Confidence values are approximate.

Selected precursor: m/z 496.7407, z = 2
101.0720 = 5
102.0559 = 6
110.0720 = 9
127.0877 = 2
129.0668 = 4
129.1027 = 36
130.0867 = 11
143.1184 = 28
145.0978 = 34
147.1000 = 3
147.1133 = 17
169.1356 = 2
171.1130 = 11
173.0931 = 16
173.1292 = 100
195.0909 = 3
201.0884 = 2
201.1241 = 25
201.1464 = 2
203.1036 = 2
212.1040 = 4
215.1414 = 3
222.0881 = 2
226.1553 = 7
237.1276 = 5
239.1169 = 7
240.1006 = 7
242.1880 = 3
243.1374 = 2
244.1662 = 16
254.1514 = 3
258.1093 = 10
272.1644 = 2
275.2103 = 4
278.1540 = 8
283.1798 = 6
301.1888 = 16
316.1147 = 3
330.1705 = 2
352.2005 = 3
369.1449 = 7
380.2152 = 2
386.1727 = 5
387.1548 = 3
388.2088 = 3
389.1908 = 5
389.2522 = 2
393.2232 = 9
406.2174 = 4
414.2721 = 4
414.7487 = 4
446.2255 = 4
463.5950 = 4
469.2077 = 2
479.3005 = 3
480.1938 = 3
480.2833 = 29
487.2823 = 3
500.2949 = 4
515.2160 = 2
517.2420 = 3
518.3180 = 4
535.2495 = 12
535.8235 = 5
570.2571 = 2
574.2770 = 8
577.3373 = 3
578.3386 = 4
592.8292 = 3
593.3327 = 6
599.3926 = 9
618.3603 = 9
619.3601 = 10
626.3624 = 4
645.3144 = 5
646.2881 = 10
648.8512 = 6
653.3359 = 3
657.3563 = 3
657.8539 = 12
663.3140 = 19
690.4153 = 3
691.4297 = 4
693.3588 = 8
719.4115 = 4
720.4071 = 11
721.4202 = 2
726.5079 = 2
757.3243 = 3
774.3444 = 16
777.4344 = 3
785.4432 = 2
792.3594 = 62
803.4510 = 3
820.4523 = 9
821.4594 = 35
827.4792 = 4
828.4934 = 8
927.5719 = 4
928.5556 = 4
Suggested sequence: SLEQEQMK
How sure: 0.99
Other contenders: none
PTMs: none
Elemental formula: C40H69N11O16S
Error: +2.4 ppm
Cleavages seen: 5 of 7
Observed mass: 991.467 Da
Specificity: one end was not made by the enzyme
Order not shown by the fragments: S1-L2, Q4-E5
Ion assignments:
* 101.0720 = Q immonium
* 102.0559 = E immonium
* 129.1027 = y1-H2O
* 130.0867 = y1-NH3
* 147.1133 = y1
* 173.1292 = a2
* 201.1241 = b2
* 278.1540 = y2
* 330.1705 = b3
* 369.1449 = EQE-H2O internal
* 387.1548 = EQE internal
* 389.1908 = y3-NH3
* 406.2174 = y3
* 517.2420 = y4-H2O
* 646.2881 = y5-NH3
* 663.3140 = y5
* 774.3444 = y6-H2O
* 792.3594 = y6

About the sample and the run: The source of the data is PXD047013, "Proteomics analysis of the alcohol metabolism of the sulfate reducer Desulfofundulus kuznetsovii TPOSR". In terms of species, the sample is from Desulfofundulus sp. TPOSR. Conditions of this sample: strain: TPOSR (DSM 110707); genome: GCF_011393055.1; material: cells; treatment: lactate (20 mM) as electron donor; time: mid-exponential phase. The digestion used trypsin. The mass spectrometer used was Orbitrap Exploris 480, with HCD as the fragmentation method.